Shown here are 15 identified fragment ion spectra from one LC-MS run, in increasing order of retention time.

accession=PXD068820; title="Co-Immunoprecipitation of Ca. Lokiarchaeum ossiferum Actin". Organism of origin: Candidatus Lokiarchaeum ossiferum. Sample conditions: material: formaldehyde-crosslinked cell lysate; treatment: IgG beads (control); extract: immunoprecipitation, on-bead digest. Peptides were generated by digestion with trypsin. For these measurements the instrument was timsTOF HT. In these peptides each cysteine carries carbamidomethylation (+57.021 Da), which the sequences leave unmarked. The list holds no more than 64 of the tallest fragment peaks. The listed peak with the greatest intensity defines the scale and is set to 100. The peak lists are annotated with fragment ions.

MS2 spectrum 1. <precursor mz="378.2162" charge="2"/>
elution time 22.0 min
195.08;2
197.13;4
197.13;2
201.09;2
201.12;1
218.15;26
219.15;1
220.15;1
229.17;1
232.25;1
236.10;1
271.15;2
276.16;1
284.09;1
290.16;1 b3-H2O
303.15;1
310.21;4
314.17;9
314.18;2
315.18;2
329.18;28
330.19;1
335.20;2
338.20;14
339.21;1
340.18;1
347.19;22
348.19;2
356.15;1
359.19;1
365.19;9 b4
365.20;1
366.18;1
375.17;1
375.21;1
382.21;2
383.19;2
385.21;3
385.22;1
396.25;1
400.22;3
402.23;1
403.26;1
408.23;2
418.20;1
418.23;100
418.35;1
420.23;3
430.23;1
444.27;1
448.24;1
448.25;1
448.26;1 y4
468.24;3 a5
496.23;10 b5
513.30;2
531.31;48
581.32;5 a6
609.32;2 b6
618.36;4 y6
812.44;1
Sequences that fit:
- HGIGMIK (confidence 90%)

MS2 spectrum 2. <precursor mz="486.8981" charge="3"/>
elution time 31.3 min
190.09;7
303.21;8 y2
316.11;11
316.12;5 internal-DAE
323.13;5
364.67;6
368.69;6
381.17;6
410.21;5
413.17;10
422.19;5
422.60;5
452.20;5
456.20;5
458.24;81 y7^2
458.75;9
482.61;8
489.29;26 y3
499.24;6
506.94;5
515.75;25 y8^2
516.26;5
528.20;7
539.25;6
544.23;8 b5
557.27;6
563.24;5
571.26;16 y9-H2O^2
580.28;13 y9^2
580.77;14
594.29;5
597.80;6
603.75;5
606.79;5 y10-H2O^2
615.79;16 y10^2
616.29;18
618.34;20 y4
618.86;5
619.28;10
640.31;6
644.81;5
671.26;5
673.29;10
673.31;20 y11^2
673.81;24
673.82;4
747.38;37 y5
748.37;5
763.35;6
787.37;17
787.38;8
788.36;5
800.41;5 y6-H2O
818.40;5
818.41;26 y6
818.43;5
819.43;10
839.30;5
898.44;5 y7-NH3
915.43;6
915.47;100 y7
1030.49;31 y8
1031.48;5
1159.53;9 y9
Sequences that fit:
- LDAEDPAEEWRK (confidence 99%)

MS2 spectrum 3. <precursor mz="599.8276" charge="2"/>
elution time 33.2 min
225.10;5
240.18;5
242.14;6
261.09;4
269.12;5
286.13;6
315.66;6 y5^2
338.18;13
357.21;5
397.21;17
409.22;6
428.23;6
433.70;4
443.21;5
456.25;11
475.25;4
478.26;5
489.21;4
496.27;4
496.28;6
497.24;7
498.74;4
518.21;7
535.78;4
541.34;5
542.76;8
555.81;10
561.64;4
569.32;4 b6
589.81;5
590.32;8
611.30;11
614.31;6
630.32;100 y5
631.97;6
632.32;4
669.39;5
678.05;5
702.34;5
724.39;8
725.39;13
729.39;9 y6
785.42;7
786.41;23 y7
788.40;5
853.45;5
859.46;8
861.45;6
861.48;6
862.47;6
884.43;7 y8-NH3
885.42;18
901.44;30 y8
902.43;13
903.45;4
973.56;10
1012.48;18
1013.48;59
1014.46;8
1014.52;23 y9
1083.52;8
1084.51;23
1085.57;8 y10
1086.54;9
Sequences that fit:
- IALDGVPQETR (confidence 99%)
Likely interfering peptide: IAGACIDVYSK (2+), giving 397.21 -> y3, 496.27 -> y4, 611.30 -> y5, 1083.52 -> y10

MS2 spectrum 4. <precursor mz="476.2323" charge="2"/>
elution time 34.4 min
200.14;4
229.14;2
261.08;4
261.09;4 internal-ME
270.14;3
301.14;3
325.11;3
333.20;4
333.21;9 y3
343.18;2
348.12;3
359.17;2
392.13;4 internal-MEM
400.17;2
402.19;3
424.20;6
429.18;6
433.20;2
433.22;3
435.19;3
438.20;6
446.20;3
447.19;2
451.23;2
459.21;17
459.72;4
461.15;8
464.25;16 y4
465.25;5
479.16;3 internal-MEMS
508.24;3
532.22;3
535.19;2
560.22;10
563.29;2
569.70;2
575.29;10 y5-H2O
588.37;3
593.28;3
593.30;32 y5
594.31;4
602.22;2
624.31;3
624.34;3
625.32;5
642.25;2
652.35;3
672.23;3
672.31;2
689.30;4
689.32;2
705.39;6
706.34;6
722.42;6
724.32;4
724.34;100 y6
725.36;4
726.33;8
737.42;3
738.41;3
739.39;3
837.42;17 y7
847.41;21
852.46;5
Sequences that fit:
- NLMEMSVK (confidence 99%)

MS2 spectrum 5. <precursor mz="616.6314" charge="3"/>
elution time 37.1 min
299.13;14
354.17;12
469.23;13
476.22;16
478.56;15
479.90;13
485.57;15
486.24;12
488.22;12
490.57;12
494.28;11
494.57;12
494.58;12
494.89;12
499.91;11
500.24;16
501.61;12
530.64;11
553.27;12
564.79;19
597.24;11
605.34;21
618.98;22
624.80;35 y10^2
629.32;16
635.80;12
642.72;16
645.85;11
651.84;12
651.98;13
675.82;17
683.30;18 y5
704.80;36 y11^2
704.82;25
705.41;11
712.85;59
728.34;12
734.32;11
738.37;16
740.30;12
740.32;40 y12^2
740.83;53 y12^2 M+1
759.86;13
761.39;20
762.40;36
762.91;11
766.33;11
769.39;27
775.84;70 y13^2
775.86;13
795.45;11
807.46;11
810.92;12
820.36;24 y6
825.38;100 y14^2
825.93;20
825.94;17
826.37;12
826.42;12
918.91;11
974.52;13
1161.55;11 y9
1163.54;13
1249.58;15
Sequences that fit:
- VVVAACSPLMHEDTYR (confidence 99%)

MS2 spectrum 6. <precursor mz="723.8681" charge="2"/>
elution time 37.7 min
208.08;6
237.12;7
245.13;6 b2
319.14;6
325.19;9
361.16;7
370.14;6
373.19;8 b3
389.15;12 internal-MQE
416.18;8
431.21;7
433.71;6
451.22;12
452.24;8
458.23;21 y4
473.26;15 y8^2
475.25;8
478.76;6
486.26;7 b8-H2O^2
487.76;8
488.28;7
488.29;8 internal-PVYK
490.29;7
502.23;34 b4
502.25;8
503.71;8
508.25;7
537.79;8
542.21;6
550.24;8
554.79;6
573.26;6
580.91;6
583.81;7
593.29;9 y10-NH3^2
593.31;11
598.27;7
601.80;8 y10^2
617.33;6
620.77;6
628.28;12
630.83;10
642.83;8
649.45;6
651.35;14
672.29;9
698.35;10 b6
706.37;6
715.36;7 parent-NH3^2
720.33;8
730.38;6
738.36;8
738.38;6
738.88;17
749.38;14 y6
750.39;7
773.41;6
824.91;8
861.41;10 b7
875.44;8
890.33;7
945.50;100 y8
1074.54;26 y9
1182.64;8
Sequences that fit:
- IMQEPVYKPNLD (confidence 99%)

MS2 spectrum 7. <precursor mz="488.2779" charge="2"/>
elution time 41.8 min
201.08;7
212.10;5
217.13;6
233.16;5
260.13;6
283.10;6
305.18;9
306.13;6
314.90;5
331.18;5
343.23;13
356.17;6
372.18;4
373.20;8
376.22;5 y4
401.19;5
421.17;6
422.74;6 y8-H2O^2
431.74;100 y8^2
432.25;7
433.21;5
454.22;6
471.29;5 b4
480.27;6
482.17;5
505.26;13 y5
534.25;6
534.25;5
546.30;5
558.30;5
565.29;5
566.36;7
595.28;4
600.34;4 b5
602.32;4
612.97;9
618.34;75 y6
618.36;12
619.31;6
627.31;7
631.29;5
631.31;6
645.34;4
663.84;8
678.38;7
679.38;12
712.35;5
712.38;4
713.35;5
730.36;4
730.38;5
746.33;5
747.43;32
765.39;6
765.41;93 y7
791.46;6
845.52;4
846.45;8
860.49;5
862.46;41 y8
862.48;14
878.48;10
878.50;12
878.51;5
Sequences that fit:
- LPFLEASAK (confidence 99%)

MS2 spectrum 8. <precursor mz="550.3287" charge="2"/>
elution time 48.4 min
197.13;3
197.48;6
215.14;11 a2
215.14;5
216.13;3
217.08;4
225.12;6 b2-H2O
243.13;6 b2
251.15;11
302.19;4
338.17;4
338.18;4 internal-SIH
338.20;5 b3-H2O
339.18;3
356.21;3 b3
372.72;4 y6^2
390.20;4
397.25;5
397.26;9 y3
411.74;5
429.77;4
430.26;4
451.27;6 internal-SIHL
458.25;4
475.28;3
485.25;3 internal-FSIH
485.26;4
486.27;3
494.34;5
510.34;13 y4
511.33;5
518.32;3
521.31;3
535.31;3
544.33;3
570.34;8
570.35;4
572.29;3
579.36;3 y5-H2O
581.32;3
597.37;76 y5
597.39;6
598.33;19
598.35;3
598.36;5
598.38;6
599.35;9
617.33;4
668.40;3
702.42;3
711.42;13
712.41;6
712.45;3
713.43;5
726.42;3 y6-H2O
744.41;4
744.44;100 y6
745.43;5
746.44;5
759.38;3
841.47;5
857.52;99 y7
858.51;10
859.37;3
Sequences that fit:
- EILFSIHLK (confidence 99%)

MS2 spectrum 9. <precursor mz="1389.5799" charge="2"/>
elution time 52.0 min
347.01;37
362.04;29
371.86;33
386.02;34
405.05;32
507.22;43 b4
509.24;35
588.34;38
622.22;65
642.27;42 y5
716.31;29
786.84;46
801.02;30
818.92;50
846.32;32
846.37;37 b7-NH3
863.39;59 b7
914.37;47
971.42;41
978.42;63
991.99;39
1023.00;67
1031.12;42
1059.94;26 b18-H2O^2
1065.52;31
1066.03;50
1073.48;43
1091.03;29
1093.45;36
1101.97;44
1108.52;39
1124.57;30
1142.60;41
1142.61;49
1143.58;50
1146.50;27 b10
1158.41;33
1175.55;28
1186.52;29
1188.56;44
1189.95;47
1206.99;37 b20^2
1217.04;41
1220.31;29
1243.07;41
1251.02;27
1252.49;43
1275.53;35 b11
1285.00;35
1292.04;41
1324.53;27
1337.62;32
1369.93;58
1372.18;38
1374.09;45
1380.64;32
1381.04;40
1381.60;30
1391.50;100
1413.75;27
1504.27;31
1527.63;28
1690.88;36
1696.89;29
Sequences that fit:
- EYDVAREPGEEPTFEEEEEM[+15.9949]SFL (confidence 90%)

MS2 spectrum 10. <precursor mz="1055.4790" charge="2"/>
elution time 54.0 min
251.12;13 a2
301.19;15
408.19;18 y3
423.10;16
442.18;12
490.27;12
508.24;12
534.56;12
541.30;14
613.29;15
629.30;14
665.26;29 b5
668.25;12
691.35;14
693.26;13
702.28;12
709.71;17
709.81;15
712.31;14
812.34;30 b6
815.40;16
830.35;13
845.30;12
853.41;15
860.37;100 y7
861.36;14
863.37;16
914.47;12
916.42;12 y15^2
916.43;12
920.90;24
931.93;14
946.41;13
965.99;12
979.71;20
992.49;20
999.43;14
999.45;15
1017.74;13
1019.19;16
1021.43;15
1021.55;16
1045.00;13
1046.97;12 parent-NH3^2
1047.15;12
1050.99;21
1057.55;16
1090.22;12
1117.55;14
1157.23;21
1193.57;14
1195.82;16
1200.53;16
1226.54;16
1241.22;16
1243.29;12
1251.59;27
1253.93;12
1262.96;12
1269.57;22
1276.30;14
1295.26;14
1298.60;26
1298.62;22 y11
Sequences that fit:
- FMEQEFPDLIPHMSTCK (confidence 90%)

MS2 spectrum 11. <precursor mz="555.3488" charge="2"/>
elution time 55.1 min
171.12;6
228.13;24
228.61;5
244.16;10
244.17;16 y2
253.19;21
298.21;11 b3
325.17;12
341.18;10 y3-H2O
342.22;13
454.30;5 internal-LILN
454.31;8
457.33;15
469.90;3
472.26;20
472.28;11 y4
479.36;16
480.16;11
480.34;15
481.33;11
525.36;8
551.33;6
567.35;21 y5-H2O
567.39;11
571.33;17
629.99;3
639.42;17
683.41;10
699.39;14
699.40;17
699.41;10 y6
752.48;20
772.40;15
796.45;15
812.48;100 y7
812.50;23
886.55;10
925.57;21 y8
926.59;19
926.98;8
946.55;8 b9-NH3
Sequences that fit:
- ALILNIIDPK (confidence 99%)

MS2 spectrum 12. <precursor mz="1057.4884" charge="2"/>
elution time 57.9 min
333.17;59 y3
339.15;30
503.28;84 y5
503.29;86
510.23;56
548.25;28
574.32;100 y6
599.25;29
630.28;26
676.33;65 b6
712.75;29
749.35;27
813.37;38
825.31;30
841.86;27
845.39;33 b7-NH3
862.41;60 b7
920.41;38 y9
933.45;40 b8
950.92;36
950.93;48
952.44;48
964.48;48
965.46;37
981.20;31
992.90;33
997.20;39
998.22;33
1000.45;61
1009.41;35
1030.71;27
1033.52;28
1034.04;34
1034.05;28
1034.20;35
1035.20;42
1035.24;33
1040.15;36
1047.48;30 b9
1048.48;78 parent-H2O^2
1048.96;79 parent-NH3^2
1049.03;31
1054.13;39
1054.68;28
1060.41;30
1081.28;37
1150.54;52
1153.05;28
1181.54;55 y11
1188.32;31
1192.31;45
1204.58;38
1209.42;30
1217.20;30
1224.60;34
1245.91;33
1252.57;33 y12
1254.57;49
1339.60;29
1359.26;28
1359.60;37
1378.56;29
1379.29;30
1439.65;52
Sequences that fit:
- ITFANEWANFCDAAGIDAK (confidence 90%)

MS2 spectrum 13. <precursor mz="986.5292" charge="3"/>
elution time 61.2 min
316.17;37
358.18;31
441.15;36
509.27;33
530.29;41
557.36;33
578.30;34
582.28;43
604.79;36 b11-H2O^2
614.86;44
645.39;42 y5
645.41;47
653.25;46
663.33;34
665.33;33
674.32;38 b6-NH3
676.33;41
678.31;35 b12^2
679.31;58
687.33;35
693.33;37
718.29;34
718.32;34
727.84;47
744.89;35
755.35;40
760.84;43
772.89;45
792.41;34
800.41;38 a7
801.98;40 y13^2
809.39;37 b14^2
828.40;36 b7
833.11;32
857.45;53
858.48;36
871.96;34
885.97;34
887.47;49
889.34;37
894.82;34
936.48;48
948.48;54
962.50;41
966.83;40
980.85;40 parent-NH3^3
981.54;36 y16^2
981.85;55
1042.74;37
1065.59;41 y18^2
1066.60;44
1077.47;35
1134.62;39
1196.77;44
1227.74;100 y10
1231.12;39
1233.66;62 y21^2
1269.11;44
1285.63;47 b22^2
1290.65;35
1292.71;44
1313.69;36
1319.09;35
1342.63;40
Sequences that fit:
- NYTIQAHPAETEYVIDQIILEQIKK (confidence 90%)

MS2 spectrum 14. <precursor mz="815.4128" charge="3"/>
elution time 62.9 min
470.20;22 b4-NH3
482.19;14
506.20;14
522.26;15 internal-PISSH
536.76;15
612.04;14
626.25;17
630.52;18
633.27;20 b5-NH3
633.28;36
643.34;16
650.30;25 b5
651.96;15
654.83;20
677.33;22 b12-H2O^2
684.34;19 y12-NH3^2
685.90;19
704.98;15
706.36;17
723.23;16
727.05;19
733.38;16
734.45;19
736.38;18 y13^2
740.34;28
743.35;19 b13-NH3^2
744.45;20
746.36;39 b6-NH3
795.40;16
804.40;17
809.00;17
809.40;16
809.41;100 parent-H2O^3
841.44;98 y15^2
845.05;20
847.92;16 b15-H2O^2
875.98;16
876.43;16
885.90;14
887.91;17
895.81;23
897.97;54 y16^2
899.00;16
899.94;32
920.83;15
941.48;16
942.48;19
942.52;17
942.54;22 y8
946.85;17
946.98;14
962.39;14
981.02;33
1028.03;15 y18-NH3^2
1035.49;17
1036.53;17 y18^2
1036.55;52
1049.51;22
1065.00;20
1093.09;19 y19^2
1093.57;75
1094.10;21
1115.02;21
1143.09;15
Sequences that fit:
- QMLNYLPISSHSMPLPVFVDR (confidence 90%)

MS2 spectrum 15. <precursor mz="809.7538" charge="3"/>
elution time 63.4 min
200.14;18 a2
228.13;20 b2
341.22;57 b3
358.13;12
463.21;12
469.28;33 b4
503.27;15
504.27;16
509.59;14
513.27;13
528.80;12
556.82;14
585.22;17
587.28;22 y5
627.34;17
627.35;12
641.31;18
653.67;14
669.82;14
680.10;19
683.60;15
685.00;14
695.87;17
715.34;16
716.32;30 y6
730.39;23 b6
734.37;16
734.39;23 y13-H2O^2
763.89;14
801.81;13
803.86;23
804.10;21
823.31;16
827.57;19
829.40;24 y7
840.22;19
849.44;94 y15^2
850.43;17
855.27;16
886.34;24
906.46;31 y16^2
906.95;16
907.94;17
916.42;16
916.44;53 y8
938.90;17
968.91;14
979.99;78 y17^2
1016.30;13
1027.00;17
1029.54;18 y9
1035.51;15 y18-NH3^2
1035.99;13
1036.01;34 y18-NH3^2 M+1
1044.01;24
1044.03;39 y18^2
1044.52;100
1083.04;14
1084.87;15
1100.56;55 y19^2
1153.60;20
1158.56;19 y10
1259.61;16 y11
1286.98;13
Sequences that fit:
- NLIQFNPDILTELSIEESHSK (confidence 99%)